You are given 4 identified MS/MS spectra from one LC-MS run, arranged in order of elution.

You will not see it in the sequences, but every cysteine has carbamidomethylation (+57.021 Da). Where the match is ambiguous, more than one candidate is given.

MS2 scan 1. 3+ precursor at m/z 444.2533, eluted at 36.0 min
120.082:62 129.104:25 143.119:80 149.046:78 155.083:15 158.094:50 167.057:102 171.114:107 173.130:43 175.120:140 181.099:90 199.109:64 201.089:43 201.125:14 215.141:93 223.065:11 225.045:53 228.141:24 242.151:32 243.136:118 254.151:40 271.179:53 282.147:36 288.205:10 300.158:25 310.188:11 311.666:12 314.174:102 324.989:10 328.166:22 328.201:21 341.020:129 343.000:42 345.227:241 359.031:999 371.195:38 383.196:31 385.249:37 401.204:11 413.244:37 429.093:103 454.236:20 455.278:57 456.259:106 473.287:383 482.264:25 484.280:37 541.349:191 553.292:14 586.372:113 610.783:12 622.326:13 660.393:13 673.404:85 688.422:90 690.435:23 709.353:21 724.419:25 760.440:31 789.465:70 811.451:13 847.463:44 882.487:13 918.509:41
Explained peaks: 473.287 y4; 345.227 y3; 175.120 y1; 243.136 b2; 586.372 y5; 456.259 y4-NH3; 314.174 b3; 215.141 a2; 673.404 y6; 455.278 y4-H2O; 271.179 y2-NH3; 158.094 y1-NH3; 847.463 y8; 918.509 y9; 371.195 int(EAVA); 385.249 a4; 484.280 b5; 413.244 b4; 282.147 int(EAV-H2O); 242.151 int(AVA); 760.440 y7; 300.158 int(EAV); 328.201 y3-NH3; 288.205 y2
Ranking: {"IEAVASSSLQGLR": "99%"}
Chemical formula: C56H99N17O20

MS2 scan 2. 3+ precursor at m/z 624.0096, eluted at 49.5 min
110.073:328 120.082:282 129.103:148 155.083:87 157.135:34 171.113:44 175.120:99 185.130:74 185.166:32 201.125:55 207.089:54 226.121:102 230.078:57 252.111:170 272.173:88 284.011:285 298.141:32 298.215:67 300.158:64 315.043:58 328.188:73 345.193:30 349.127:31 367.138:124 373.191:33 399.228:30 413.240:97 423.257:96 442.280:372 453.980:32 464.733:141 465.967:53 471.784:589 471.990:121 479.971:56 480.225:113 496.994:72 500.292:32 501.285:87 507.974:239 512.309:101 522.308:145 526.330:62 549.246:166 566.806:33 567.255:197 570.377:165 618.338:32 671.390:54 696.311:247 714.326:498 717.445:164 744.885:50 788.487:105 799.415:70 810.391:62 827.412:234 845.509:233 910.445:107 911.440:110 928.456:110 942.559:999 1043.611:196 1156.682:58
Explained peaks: 942.559 y9; 471.784 y9++; 714.326 b6; 442.280 y4; 110.073 immonium H; 120.082 immonium F; 696.311 b6-H2O; 827.412 b7; 845.509 y8; 567.255 b5; 1043.611 y10; 252.111 b2; 549.246 b5-H2O; 570.377 y5; 717.445 y6; 522.308 y10++; 464.733 b8++; 367.138 b3; 480.225 b4; 928.456 b8; 911.440 b8-NH3; 910.445 b8-H2O; 788.487 y7; 226.121 int(PGA); 175.120 y1; 423.257 y8++; 272.173 y2; 155.083 int(PG); 501.285 int(PGAFK); 799.415 a7; 810.391 b7-NH3; 1156.682 y11; 230.078 int(NN(deam)); 201.125 int(LS); 171.113 int(GL); 373.191 int(PGAF); 618.338 parent-NH3+++; 349.127 b3-H2O
Ranking: {"HNN(deam)LSFITPGAFKGLPR": "95%"}
Chemical formula: C86H132N24O23

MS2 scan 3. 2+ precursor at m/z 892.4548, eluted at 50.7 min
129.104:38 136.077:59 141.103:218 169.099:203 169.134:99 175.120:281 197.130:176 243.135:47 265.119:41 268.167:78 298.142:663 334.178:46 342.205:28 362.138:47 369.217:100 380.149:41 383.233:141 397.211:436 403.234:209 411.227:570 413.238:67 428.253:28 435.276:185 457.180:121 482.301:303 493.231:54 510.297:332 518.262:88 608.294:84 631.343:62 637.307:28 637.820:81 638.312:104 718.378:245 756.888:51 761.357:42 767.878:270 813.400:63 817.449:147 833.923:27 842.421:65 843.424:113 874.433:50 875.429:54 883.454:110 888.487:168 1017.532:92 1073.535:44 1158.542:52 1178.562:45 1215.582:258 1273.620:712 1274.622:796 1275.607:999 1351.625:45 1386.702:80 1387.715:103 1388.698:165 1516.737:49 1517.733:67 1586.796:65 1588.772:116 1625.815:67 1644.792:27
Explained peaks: 1274.622 y11; 298.142 int(PAE); 411.227 int(PAEL); 397.211 b4; 510.297 b5; 482.301 a5; 175.120 y1; 718.378 y6; 403.234 y3; 197.130 b2; 888.487 y8; 817.449 y7; 883.454 parent-H2O++; 1387.715 y12; 369.217 a4; 169.134 a2; 1017.532 y9; 518.262 y4; 268.167 b3; 1517.733 y13 M+1; 631.343 y5; 1516.737 y13; 342.205 int(IDL); 833.923 y15-H2O++
Ranking: {"VPAELPCEAVSIDLDR": "99%"}
Chemical formula: C76H126N20O27S

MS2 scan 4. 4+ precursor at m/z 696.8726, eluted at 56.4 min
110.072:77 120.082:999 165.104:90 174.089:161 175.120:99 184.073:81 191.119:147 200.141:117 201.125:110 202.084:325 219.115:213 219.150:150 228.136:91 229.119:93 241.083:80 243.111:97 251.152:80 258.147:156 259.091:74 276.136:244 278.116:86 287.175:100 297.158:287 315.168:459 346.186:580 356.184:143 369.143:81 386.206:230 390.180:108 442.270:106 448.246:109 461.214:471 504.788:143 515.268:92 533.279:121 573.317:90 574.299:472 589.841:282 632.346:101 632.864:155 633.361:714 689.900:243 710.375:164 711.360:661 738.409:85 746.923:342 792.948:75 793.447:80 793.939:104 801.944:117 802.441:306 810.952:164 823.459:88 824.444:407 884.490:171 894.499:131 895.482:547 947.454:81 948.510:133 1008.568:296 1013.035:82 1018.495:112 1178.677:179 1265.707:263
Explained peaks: 120.082 immonium F; 346.186 y3; 315.168 b3; 202.084 b2; 297.158 b3-H2O; 276.136 int(GAF); 386.206 b4; 710.375 y6; 174.089 a2; 258.147 int(LSG); 632.864 y12++; 894.499 y8; 533.279 b5; 801.944 y15-NH3++; 1018.495 b10; 390.180 int(FQN); 632.346 b6; 287.175 a3; 175.120 y1; 515.268 b5-H2O; 573.317 y5; 823.459 y7; 947.454 b9; 184.073 b2-H2O; 110.072 immonium H
Ranking: {"NSIAFVEEGAFQNLSGLLALHLNGNR": "99%"}
Chemical formula: C123H194N36O38

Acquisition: The sample material stems from Homo sapiens. Protein cleavage by trypsin. Dissociation method: HCD.